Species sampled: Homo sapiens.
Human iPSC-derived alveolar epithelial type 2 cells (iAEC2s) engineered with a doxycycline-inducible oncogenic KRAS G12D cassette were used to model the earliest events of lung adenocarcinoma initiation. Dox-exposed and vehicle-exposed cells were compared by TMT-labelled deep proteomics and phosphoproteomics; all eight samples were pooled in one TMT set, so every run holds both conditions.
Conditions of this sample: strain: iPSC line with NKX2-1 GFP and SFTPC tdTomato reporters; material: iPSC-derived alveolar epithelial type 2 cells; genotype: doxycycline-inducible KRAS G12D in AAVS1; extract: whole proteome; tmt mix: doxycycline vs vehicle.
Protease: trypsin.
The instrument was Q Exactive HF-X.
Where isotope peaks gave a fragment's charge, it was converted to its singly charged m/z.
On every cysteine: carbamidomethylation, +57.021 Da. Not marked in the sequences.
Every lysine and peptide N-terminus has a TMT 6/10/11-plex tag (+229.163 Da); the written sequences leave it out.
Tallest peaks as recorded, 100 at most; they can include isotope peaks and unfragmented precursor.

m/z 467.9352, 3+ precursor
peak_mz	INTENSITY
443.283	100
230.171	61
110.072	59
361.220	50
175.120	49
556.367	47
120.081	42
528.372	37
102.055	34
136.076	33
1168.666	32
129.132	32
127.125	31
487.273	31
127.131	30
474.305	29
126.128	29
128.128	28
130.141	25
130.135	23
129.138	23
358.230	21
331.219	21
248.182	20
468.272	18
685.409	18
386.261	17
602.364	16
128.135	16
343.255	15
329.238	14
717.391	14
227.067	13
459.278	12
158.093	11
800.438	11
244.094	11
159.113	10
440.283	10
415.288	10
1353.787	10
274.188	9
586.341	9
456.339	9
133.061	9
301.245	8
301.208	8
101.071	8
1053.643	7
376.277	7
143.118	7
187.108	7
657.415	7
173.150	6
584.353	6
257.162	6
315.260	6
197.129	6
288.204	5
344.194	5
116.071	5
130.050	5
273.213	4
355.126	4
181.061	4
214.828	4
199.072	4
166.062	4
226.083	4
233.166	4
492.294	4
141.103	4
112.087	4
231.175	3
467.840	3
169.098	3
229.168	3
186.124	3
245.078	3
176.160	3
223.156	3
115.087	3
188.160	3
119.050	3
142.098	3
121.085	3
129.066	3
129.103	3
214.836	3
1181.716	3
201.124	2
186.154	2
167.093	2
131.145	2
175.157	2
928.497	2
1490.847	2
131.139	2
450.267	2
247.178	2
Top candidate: VGGLEDQLSVR, 0.99
PTMs: only the fixed ones | Elemental formula: C57[13C]4H105N16[15N]O20 | Explained intensity: 60% | Cleavages seen: 10 of 10 | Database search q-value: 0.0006
Ion assignments: 443.283 b3; 230.171 tag ion; 361.220 y3; 175.120 y1; 556.367 b4; 528.372 a4; 102.055 E immonium; 129.132 reporter; 127.125 reporter; 127.131 reporter; 474.305 y4; 126.128 reporter; 128.128 reporter; 130.141 reporter; 130.135 reporter; 129.138 reporter; 685.409 b5; 386.261 b2; 602.364 y5; 128.135 reporter; 329.238 b1; 717.391 y6; 158.093 y1-NH3; 800.438 b6; 415.288 a3; 274.188 y2; 301.245 a1; 101.071 Q immonium; 657.415 a5; 584.353 y5-H2O; 257.162 y2-NH3; 344.194 y3-NH3; 112.087 R-NH3 immonium; 231.175 tag ion M+1; 131.145 reporter; 928.497 b7; 131.139 reporter